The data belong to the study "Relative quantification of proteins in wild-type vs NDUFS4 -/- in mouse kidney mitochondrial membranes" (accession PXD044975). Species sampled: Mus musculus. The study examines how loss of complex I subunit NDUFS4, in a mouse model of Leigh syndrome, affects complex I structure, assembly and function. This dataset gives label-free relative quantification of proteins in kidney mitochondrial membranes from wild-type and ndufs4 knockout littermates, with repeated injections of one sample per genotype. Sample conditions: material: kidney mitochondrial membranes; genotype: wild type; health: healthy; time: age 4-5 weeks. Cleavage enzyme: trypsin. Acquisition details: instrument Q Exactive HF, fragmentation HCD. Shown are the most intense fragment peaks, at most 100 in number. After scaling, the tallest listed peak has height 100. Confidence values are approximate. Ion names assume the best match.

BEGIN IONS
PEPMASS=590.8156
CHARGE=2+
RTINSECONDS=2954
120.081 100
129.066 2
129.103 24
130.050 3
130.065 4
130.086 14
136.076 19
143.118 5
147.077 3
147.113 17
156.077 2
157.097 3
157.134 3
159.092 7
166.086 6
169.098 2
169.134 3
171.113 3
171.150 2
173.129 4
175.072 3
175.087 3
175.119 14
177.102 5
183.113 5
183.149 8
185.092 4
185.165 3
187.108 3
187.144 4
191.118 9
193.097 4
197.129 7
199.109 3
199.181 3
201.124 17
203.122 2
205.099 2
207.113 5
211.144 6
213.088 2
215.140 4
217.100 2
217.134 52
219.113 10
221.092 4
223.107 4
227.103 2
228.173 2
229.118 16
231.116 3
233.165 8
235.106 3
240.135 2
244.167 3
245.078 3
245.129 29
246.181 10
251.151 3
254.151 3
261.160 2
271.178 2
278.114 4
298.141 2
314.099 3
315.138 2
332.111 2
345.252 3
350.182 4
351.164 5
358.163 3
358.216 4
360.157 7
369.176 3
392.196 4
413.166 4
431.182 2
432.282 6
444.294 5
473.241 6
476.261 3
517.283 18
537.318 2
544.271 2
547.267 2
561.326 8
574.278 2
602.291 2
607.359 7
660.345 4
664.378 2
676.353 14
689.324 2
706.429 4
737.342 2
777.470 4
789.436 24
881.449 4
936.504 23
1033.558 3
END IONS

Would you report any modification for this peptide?
No, there is none to report.

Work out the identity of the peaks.
120.081 immonium F, 129.103 y_1-H2O, 130.086 y_1-NH3, 147.113 y_1, 169.098 SV-H2O internal, 187.108 SV internal, 201.124 LD-CO internal, 217.134 a_2, 228.173 y_2-H2O, 229.118 LD internal, 233.165 FL-CO internal, 245.078 DE internal, 245.129 b_2, 246.181 y_2, 261.160 FL internal, 314.099 DES-H2O internal, 332.111 DES internal, 345.252 y_3, 358.163 LDE internal, 358.216 PFL internal, 392.196 b_3, 432.282 y_4, 473.241 PFLD internal, 517.283 y_9^2+, 561.326 y_5, 676.353 y_6, 789.436 y_7, 936.504 y_8, 1033.558 y_9

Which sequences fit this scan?
FPFLDESVVK (prob. 99%)

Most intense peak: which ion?
The peak at m/z 120.081 is assigned to immonium F, which represents the immonium ion of phenylalanine.

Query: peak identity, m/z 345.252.
The peak at m/z 345.252 comes from y_3, that is, the last 3 residues (VVK), charge 1+.

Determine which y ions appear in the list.
y1, y2, y3, y4, y5, y6, y7, y8 and y9.

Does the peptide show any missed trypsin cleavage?
No.